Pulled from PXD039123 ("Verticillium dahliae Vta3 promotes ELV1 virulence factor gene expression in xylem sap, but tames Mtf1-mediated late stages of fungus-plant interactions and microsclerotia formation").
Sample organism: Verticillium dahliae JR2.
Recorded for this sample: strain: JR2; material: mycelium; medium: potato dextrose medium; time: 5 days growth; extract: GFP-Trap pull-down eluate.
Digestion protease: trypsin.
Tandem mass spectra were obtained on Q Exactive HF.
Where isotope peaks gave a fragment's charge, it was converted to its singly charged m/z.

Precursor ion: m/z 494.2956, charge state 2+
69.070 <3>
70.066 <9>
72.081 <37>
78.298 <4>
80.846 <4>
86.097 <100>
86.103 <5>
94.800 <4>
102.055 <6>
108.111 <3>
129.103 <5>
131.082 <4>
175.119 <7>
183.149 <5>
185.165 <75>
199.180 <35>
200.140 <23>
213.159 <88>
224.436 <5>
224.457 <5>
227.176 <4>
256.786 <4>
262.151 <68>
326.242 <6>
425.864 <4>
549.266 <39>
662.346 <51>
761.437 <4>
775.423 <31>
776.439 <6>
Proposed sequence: VLIITADSR
ID confidence: 99%
PTMs: none
Chemical formula: C43H78N12O14
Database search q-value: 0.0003
Protein's organism: Verticillium dahliae
Peaks accounted for: {"y1": 175.119, "y2": 262.151, "y5": 549.266, "y6": 662.346, "y7": 775.423, "b2": 213.159, "b3": 326.242, "a2": 185.165, "int. LI-28": 199.180, "int. LI": 227.176, "imm. V": 72.081, "imm. L/I": 86.097}